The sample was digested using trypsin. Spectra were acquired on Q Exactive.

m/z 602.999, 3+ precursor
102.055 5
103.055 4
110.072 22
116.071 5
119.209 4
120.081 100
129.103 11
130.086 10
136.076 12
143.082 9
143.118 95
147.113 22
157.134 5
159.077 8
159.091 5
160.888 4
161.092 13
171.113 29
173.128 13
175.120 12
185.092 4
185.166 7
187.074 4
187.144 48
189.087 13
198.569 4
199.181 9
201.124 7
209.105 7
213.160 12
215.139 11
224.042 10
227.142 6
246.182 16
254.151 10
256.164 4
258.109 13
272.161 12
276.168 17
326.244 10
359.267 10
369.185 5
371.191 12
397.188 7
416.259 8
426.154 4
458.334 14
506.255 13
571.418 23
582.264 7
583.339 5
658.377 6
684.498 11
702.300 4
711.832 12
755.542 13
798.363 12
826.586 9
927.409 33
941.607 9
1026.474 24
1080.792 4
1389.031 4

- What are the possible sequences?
  TSSLTDNFDAALLVIVK (confidence 99%)

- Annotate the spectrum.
  147.113,y1 +K
246.182,y2 +V
359.267,y3 +I
458.334,y4 +V
571.418,y5 +L
684.498,y6 +L
755.542,y7 +A
826.586,y8 +A
941.607,y9 +D
189.087,b2 +TS
129.103,y1-H2O
130.086,y1-NH3
258.109,b3-H2O
371.191,b4-H2O
702.300,b7-NH3
161.092,a2
326.244,internal LLV
120.081,imm(F)

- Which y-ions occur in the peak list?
  y1, y2, y3, y4, y5, y6, y7, y8 and y9.

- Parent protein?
  Uncharacterized protein YgxA (ygxA, Q04385), residues 30 to 46.

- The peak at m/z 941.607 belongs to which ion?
  At m/z 941.607 the ion is y9, which denotes the last 9 residues (DAALLVIVK), charge 1+.

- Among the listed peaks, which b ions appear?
  b2.